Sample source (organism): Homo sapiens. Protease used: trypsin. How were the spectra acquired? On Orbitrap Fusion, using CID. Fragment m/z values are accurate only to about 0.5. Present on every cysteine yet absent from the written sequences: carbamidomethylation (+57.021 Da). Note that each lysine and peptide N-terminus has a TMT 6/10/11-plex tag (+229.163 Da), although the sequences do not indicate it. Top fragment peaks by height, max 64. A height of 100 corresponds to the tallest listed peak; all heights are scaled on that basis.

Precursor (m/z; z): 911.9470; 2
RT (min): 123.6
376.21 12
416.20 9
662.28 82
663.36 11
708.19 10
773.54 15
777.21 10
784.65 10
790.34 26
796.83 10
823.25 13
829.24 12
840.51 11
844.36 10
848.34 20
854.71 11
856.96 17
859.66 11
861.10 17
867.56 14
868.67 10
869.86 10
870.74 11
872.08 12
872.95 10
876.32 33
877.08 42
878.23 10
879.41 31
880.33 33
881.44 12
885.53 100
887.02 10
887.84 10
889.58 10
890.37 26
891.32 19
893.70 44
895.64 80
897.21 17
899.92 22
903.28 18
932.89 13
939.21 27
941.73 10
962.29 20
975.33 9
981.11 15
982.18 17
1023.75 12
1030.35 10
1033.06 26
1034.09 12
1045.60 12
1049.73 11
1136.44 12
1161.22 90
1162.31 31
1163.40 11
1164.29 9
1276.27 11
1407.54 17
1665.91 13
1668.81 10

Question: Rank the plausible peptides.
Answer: WMDWNAPQVQYR (99%)

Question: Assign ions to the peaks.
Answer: 1161.22 [y9], 662.28 [b3], 1162.31 [y9 M+1], 790.34 [y6], 962.29 [b5], 848.34 [b4], 1407.54 [y11], 861.10 [y7], 663.36 [b3 M+1], 1276.27 [y10], 844.36 [y7-17], 975.33 [y8], 416.20 [b1]